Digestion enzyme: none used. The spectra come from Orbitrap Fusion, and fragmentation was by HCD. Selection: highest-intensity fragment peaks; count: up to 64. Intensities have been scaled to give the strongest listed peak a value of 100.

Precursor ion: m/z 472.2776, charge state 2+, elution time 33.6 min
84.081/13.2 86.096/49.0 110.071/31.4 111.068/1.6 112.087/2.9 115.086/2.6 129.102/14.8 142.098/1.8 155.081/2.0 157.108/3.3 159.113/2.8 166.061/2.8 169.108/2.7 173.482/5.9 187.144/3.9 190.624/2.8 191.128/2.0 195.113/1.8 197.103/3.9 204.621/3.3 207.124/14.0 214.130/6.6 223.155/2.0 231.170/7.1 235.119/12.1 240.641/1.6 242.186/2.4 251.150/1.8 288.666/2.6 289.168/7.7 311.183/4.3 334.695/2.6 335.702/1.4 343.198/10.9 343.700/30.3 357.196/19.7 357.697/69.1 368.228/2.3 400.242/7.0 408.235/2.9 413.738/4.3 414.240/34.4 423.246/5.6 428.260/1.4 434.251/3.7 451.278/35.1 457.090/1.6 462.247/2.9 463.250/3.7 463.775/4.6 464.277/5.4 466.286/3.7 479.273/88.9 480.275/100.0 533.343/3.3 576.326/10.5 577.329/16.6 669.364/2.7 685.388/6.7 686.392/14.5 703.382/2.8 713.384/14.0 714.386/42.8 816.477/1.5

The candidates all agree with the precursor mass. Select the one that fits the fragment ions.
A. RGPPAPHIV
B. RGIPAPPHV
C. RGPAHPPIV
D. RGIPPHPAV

A, peptide RGPPAPHIV.

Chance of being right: 0.99
Marked peaks:
  86.096 imm L/I
  110.071 imm H
  112.087 imm R-17
  197.103 b2-17
  204.621 b4(2+)
  214.130 b2
  231.170 y2
  288.666 b6(2+)
  311.183 b3
  357.196 b7(2+)
  368.228 y3
  408.235 b4
  413.738 b8(2+)
  451.278 a5
  462.247 b5-17
  479.273 b5
  576.326 b6
  685.388 a7
  713.384 b7